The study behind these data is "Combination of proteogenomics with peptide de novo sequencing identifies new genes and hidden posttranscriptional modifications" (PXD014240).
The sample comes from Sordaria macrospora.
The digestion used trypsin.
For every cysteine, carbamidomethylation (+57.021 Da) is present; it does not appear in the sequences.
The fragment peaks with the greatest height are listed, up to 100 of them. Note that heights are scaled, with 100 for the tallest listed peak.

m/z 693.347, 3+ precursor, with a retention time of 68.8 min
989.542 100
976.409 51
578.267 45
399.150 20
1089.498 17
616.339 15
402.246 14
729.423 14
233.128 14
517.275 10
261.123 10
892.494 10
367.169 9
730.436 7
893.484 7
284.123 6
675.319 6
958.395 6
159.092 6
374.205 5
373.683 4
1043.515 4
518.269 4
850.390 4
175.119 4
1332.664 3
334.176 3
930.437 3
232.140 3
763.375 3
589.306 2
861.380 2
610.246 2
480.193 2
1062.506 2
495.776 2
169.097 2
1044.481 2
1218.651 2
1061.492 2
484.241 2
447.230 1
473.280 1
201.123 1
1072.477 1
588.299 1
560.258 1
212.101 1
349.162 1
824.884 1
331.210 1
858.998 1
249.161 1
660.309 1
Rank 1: HGTAPNPADDIPYLVDAVGR
Confidence in the match: confident, 99%
Modifications: none | Chemical formula: C91H140N26O30 | Theoretical neutral mass: 2077.0229 Da | Intensity explained: 86% | Bonds covered: 15 of 19 | From protein: HTH CENPB-type domain-containing protein (SMACR_04719, A0A8S8ZEF8) | Position in protein: 181-200 | Order not shown by the fragments: H1-A4, P5-N6
Explained peaks:
989.542  y9
976.409  b10
578.267  b6
399.150  internal PADD
1089.498  b11
616.339  y6
402.246  y4
729.423  y7
233.128  internal PY-CO
517.275  y5
261.123  internal PY
892.494  y8
367.169  b4
284.123  internal PAD
675.319  b7
958.395  b10-H2O
374.205  internal IPY
373.683  b8(2+)
175.119  y1
1332.664  y12
232.140  y2
861.380  b9
610.246  internal PNPADD
480.193  b10-NH3(2+)
169.097  internal AP
1061.492  a11
1072.477  b11-NH3
588.299  internal PYLVD
560.258  b6-H2O
212.101  internal PN
349.162  b4-H2O
331.210  y3